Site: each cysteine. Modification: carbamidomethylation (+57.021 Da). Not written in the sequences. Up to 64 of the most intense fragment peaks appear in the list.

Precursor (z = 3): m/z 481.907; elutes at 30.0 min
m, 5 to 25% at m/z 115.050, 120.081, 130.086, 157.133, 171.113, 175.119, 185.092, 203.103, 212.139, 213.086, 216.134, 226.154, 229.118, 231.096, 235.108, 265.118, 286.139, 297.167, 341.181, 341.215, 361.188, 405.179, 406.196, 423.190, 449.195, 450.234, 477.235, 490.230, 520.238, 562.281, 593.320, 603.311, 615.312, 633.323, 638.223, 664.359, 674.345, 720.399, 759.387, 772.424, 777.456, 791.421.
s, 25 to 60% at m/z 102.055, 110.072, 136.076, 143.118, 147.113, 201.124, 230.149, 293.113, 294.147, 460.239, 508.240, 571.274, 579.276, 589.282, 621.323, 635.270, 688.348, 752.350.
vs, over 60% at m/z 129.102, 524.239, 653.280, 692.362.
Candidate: SKYEIAVETEM[+15.9949]K
Chance of being right: 99%
Elemental formula: C62H102N14O23S
Bonds covered: 9 of 11
Protein: Replication factor C subunit 1 (RFC1, P35251)
Location: 487-498
Taxon: Homo sapiens
Precursor neutral mass: 1442.699 Da
What each peak is: immonium E 102.055 | y(1)-H2O 129.102 | y(1)-NH3 130.086 | immonium Y 136.076 | internal AV-CO 143.118 | y(1) 147.113 | internal AV 171.113 | internal VE-CO 201.124 | internal ET-CO 203.103 | internal ET-H2O 213.086 | b(2) 216.134 | internal VE 229.118 | y(2)-CH4SO 230.149 | internal ET 231.096 | internal YE-CO 265.118 | internal YE 293.113 | y(2) 294.147 | b(3)-H2O 361.188 | y(3)-H2O 405.179 | internal YEI 406.196 | y(3) 423.190 | y(4)-CH4SO 460.239 | internal YEIA 477.235 | b(4)-H2O 490.230 | b(4) 508.240 | y(4) 524.239 | y(5)-CH4SO 589.282 | b(5)-H2O 603.311 | b(5) 621.323 | y(5)-H2O 635.270 | y(5) 653.280 | b(6)-H2O 674.345 | y(6)-CH4SO 688.348 | b(6) 692.362 | y(6) 752.350 | y(7)-CH4SO 759.387 | b(7) 791.421

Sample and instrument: Source species: Homo sapiens. Conditions of this sample: method: label-free. The digesting enzyme was trypsin. How were the ions fragmented? By HCD.